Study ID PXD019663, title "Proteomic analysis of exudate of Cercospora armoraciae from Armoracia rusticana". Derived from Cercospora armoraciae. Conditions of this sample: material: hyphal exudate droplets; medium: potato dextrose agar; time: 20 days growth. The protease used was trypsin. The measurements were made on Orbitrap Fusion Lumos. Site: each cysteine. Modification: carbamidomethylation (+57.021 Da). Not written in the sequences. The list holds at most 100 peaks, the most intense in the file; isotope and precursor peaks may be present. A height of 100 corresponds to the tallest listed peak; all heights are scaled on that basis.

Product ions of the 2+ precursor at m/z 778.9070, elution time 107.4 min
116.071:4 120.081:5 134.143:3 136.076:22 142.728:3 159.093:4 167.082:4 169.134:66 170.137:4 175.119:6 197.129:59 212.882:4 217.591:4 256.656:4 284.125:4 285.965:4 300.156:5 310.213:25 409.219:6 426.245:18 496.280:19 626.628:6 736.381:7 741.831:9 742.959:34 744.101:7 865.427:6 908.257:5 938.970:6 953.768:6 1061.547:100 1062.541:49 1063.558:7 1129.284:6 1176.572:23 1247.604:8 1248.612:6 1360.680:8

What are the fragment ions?
- y9, 1061.547
- a2, 169.134
- b2, 197.129
- b3, 310.213
- y10, 1176.572
- imm Y, 136.076
- b5, 496.280
- y4, 426.245
- y12, 1360.680
- y11, 1247.604
- y6, 736.381
- y7, 865.427
- y4-NH3, 409.219
- y1, 175.119
- y11 13C, 1248.612
- imm F, 120.081
- int LAD, 300.156
- a2 13C, 170.137
- int ADP, 284.125

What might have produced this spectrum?
1) PVLADPVEYFPGPR (99%)

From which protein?
Glucose-methanol-choline oxidoreductase N-terminal domain-containing protein (CKM354_000278900, A0A9P3FE37, Cercospora kikuchii), residues 501 to 514; the same sequence is also encoded elsewhere (other genes: 1).

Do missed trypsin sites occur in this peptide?
Missed cleavages: none.